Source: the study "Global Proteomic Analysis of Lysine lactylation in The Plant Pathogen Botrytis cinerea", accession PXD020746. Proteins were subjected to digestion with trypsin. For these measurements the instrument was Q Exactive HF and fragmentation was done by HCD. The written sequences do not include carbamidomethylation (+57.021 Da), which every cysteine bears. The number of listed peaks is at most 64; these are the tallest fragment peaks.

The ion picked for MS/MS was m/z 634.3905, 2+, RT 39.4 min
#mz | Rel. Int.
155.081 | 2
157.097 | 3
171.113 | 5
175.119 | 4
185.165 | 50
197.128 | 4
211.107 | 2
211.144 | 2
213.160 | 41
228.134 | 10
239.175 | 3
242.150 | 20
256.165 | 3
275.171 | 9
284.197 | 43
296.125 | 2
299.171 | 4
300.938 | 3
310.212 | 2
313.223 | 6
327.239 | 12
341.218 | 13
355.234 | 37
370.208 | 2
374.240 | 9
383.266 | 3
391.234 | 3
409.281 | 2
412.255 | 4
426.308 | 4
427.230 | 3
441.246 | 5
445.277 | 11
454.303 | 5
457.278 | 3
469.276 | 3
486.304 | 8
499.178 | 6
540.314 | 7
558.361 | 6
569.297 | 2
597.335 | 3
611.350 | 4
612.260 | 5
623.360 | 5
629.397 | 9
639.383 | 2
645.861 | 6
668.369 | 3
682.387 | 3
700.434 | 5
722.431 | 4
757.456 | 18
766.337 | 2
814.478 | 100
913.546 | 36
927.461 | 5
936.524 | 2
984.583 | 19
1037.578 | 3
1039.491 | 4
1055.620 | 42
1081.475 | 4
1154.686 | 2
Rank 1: IVAAVGGAALAVGAK
Assignment confidence: 99%
Molecular formula: C57H102N16O16
Monoisotopic mass: 1266.7660 Da
Mass error: +0.4 ppm
Bond coverage: 12 of 14
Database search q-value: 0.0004
Neutral mass: 1266.766 Da
Residues whose order the peaks leave open: G13-K15
Fragment annotation:
- 157.097: VG internal
- 171.113: VA internal
- 185.165: a2
- 213.160: b2
- 228.134: AVG internal
- 242.150: VAA internal
- 256.165: AAL internal
- 275.171: y3
- 284.197: b3
- 299.171: AAVG internal
- 327.239: a4
- 341.218: VAAV internal
- 355.234: b4
- 374.240: y4
- 426.308: a5
- 445.277: y5
- 454.303: b5
- 457.278: y11^2
- 558.361: y6
- 629.397: y7
- 639.383: b8
- 700.434: y8
- 757.456: y9
- 814.478: y10
- 913.546: y11
- 984.583: y12
- 1055.620: y13
- 1154.686: y14